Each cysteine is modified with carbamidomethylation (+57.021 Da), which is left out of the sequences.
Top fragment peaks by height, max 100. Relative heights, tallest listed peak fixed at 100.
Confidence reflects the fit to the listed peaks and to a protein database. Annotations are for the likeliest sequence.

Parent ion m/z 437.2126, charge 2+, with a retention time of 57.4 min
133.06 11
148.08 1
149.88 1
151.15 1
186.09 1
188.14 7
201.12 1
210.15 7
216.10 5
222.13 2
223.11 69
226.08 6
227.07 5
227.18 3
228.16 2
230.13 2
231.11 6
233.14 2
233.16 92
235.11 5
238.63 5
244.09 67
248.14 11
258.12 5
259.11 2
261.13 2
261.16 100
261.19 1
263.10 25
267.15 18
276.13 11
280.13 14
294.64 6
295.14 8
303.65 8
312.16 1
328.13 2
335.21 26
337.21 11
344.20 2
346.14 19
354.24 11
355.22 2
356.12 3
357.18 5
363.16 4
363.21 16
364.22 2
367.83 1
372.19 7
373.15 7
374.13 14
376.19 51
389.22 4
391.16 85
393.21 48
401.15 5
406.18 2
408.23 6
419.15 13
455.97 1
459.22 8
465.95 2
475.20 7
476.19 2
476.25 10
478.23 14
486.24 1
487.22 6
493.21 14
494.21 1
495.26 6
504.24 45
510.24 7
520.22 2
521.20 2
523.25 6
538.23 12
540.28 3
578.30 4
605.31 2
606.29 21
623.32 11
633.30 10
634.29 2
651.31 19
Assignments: 223.11 [y2 +FG]; 261.16 [b2 +LF]; 376.19 [b3 +D]; 504.24 [b4 +Q]; 651.31 [b5 +F]; 486.24 [b4-H2O]; 487.22 [b4-NH3]; 633.30 [b5-H2O]; 634.29 [b5-NH3]; 233.16 [a2]; 476.25 [a4]; 623.32 [a5]; 391.16 [internal FDQ]; 538.23 [internal FDQF]
Peptide candidates:
- LFDQFFG, probability 65%
Precursor neutral mass: 872.411 Da

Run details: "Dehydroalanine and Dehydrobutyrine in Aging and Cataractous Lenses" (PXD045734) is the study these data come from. Source organism: Homo sapiens. Protein digestion was performed with trypsin. The measurements used Q Exactive as the mass spectrometer and HCD for fragmentation.